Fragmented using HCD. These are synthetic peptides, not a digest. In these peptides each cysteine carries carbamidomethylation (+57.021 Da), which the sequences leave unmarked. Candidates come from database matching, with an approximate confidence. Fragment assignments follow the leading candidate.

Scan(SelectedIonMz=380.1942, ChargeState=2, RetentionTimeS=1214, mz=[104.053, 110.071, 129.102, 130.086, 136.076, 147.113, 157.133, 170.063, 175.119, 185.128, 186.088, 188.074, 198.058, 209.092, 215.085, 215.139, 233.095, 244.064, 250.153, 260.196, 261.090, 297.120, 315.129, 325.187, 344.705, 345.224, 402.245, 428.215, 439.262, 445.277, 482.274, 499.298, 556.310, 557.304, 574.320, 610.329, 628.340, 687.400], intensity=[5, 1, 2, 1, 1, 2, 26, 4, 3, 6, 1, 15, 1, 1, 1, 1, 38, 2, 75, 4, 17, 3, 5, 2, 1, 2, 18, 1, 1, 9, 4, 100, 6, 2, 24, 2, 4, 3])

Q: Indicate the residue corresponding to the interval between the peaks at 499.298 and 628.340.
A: With a residue mass of 129.043, glutamate (E) matches the gap of 129.042.

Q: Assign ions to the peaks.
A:
- M immonium, 104.053
- y1, 175.119
- a2, 233.095
- y5^2+, 250.153
- b2, 261.090
- int(PGGL), 325.187
- y3, 345.224
- y4, 402.245
- y5-17, 482.274
- y5, 499.298
- y6-18, 610.329
- y6, 628.340

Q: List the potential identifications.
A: MEPGGLR 99%

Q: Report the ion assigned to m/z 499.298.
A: The annotation at m/z 499.298 is y5, which stands for the last 5 residues (PGGLR), charge 1+.

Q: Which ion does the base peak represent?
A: The signal at m/z 499.298 is annotated y5: the last 5 residues (PGGLR), charge 1+.